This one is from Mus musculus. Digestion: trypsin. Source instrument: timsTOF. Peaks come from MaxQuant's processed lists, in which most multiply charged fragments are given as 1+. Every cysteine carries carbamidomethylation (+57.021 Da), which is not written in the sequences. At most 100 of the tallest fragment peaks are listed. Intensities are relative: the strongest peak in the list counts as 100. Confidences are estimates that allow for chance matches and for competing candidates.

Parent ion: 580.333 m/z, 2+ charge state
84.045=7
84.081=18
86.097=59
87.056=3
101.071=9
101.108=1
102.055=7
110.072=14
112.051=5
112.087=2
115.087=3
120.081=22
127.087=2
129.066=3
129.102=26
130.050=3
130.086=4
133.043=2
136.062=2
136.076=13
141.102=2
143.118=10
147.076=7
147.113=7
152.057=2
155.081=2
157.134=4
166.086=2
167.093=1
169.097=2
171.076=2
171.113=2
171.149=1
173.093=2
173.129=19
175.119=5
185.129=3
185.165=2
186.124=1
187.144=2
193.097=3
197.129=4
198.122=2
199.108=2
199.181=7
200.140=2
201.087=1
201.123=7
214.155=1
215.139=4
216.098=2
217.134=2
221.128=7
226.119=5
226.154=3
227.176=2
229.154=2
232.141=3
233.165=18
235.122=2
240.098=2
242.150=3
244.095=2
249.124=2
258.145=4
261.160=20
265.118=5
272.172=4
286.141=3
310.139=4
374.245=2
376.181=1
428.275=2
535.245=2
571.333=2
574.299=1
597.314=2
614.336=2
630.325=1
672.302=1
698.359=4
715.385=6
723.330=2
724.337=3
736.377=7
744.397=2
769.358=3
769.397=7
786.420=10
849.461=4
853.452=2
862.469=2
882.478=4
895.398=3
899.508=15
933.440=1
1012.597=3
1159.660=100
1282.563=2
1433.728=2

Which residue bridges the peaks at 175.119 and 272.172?
Observed difference: 97.053. Matching residue: proline (P). Residue mass: 97.053.

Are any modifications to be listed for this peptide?
No, none to report.

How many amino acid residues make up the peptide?
Length: 10 residues.

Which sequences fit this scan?
FLIATGERPR 99%

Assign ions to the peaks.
{"1159.660": "parent", "86.097": "L/I immonium", "120.081": "F immonium", "261.160": "b2", "233.165": "a2", "899.508": "y8", "786.420": "y7", "84.045": "E-H2O immonium", "102.055": "E immonium", "769.397": "y7-NH3", "715.385": "y6", "175.119": "y1", "272.172": "y2", "882.478": "y8-NH3", "698.359": "y6-NH3", "1012.597": "y9", "374.245": "b3", "571.333": "parent-H2O++", "428.275": "y3", "597.314": "y5-NH3", "112.087": "R-NH3 immonium", "614.336": "y5"}